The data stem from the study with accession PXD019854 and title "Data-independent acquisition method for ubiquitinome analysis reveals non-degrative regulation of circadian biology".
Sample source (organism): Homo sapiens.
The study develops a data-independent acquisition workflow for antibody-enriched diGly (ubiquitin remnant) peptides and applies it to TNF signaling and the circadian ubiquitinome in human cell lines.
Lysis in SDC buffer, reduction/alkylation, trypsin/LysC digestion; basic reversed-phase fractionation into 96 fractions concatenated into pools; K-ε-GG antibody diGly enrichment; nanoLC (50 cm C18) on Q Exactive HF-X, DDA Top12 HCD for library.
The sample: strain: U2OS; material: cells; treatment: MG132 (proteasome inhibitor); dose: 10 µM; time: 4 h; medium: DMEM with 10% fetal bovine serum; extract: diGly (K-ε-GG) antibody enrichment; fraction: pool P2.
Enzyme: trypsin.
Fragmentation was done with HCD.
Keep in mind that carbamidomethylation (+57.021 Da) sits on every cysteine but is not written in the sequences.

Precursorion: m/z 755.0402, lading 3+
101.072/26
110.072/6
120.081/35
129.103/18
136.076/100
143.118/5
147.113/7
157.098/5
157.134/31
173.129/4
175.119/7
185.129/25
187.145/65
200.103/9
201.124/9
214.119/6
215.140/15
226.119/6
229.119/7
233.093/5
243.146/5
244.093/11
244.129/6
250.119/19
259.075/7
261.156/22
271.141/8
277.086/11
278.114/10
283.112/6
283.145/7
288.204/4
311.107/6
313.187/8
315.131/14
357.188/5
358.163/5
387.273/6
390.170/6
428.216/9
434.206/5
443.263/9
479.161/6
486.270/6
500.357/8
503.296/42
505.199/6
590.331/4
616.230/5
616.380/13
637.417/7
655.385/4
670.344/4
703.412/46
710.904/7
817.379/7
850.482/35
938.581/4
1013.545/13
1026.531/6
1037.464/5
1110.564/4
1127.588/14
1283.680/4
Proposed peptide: IAQDLEM[Oxidation]YGVNYFSIK[GG]NK
Conf.: very high
Modifications: oxidation on M7 and a diglycine remnant of ubiquitin on K16
Theoretical neutral mass: 2262.0991 Da
Intensity explained: 79%
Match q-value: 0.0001
Protein match: Moesin (MSN, P26038)
Location: 194-211
Observed mass: 2262.099 Da
Stretches of unproven order: I1-A2, L5-E6
Matched peaks:
101.072/26 Q immonium
110.072/6 none
120.081/35 F immonium
129.103/18 y1-H2O
136.076/100 Y immonium
143.118/5 none
147.113/7 y1
157.098/5 internal GV
157.134/31 a2
173.129/4 internal SI-CO
175.119/7 none
185.129/25 b2
187.145/65 none
200.103/9 internal AQ
201.124/9 internal SI
214.119/6 internal VN
215.140/15 none
226.119/6 none
229.119/7 internal DL
233.093/5 none
243.146/5 y2-H2O
244.093/11 internal QD
244.129/6 y2-NH3
250.119/19 internal NY-CO
259.075/7 internal EM[Oxidation]-H2O
261.156/22 y2
271.141/8 internal GVN
277.086/11 internal EM[Oxidation]
278.114/10 internal NY
283.112/6 internal M[Oxidation]Y-CO
283.145/7 none
288.204/4 none
311.107/6 internal M[Oxidation]Y
313.187/8 b3
315.131/14 internal AQD
357.188/5 internal K[GG]N
358.163/5 internal DLE
387.273/6 none
390.170/6 internal LEM[Oxidation]
428.216/9 b4
434.206/5 internal YGVN
443.263/9 internal SIK[GG]
479.161/6 none
486.270/6 y3-NH3
500.357/8 none
503.296/42 y3
505.199/6 internal DLEM[Oxidation]
590.331/4 internal FSIK[GG]
616.230/5 none
616.380/13 y4
637.417/7 none
655.385/4 none
670.344/4 b6
703.412/46 y5
710.904/7 none
817.379/7 b7
850.482/35 y6
938.581/4 none
1013.545/13 y7
1026.531/6 none
1037.464/5 b9
1110.564/4 y8-NH3
1127.588/14 y8
1283.680/4 y10